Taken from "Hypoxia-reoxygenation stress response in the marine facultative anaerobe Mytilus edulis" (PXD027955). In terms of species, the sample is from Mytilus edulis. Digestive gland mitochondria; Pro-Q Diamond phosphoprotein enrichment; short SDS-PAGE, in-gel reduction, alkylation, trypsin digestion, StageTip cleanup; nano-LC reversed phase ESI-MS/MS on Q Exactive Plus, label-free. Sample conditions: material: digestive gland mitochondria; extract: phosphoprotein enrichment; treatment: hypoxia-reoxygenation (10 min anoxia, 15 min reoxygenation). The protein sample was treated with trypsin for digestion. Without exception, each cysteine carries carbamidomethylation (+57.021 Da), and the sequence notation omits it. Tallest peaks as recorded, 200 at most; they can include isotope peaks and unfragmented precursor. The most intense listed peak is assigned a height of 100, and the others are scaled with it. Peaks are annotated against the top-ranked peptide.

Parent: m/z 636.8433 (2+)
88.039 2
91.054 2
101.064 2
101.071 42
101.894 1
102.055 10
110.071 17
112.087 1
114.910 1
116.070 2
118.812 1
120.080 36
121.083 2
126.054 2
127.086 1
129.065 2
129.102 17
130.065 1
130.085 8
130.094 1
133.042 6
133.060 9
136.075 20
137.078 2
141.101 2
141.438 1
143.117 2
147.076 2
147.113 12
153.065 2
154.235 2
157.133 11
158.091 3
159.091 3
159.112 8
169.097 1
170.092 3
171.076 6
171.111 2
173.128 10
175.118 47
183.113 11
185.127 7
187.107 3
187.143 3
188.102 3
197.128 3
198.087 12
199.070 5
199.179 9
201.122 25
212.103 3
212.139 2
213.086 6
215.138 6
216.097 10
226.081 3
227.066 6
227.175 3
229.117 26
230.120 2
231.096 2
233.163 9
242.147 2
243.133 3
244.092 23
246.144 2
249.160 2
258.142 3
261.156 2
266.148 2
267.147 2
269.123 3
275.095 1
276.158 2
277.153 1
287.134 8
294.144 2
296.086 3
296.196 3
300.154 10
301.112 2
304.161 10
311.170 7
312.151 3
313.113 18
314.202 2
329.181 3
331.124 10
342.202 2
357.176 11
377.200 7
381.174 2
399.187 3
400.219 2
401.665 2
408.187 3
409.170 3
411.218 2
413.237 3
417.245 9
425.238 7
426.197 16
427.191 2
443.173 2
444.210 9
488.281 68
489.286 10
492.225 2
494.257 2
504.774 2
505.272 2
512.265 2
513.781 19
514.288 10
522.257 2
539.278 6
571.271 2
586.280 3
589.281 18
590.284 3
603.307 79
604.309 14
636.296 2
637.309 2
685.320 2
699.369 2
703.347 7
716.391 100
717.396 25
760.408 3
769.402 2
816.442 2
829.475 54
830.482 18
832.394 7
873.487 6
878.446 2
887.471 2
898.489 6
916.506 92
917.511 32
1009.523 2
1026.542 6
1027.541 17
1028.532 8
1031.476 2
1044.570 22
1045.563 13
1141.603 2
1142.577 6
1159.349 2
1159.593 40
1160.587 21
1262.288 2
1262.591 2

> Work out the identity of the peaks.
* 88.039 = imm(D)
* 101.071 = imm(Q)
* 102.055 = imm(E)
* 112.087 = imm(R-NH3)
* 157.133 = internal AI-CO
* 158.091 = y1-NH3+
* 175.118 = y1+
* 185.127 = internal AI
* 188.102 = internal QS-CO
* 198.087 = internal QS-H2O
* 199.179 = internal LI-CO
* 201.122 = a2+
* 215.138 = internal IE-CO
* 216.097 = internal QS
* 227.175 = internal LI
* 229.117 = b2+
* 230.120 = b2+ isotope
* 243.133 = internal IE
* 244.092 = internal N(deam)Q
* 287.134 = y2-NH3+
* 300.154 = internal IDA
* 304.161 = y2+
* 313.113 = internal N(deam)QS-H2O
* 329.181 = a3+
* 331.124 = internal N(deam)QS
* 342.202 = internal LID
* 357.176 = b3+
* 400.219 = y3-NH3+
* 413.237 = internal LIDA
* 417.245 = y3+
* 426.197 = b4-H2O+
* 444.210 = b4+
* 488.281 = y4+
* 489.286 = y4+ isotope
* 513.781 = y9-H2O++
* 514.288 = y9-H2O++ isotope
* 539.278 = b5-H2O+
* 586.280 = y5-NH3+
* 603.307 = y5+
* 604.309 = y5+ isotope
* 699.369 = y6-NH3+
* 716.391 = y6+
* 717.396 = y6+ isotope
* 829.475 = y7+
* 830.482 = y7+ isotope
* 898.489 = y8-H2O+
* 916.506 = y8+
* 917.511 = y8+ isotope
* 1027.541 = y9-NH3+
* 1044.570 = y9+
* 1159.593 = y10+
* 1160.587 = y10+ isotope

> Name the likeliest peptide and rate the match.
#1 IN(deam)QSLIDAIER, probability 99%

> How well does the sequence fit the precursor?
The expected m/z is 636.8433, making the error -0.1 ppm.

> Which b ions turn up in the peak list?
b2, b3 and b4.